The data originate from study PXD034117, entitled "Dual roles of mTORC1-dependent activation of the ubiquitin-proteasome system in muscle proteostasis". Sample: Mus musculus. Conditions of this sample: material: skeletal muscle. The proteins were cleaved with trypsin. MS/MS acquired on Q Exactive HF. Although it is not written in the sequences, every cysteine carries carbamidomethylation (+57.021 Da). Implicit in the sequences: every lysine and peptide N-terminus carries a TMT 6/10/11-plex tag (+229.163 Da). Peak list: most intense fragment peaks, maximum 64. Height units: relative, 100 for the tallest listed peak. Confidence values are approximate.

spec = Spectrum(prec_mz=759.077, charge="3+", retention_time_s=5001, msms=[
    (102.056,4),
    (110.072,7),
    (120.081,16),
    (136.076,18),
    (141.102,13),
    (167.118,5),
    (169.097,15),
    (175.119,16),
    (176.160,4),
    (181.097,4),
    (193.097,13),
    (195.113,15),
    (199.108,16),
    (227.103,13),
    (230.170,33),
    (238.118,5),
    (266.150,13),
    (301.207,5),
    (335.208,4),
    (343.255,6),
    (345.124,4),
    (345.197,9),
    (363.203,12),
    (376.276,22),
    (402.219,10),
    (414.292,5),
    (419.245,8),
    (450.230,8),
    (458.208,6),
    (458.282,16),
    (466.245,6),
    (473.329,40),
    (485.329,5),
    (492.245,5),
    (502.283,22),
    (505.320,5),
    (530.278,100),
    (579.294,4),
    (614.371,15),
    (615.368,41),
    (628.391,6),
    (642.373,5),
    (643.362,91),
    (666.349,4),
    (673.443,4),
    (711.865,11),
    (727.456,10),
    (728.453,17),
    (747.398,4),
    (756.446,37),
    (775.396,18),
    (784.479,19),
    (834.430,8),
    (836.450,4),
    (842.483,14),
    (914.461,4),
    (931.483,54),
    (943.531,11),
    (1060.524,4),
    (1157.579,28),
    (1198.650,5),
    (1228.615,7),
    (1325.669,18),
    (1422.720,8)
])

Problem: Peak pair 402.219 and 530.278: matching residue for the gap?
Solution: The gap is 128.059, which matches glutamine (Q), residue mass 128.059.

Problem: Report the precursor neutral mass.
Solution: (m/z − 1.00728) × 3 = 2274.209 Da.

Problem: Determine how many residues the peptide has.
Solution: Residue count: 18.

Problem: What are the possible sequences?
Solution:
1) DGQLLPPPAPEPSCLWLR [99%]

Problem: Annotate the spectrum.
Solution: {"102.056": "Imm-E", "141.102": "int(PA-CO)", "167.118": "int(PP-CO)", "169.097": "int(PA)", "175.119": "y1", "195.113": "int(PP)", "199.108": "int(PE-CO)", "227.103": "int(PE)", "230.170": "intact tag", "266.150": "int(PPA)", "345.124": "int(PSC)", "345.197": "b1", "363.203": "int(PPPA)", "402.219": "b2", "458.208": "int(PSCL)", "466.245": "y7++", "492.245": "int(PPAPE)", "502.283": "a3", "530.278": "b3", "579.294": "y9++", "615.368": "a4", "643.362": "b4", "711.865": "y12++", "728.453": "a5", "747.398": "y5", "756.446": "b5", "834.430": "y6", "914.461": "y7-NH3", "931.483": "y7", "1060.524": "y8", "1157.579": "y9", "1228.615": "y10", "1325.669": "y11", "1422.720": "y12"}

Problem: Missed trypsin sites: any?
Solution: Zero.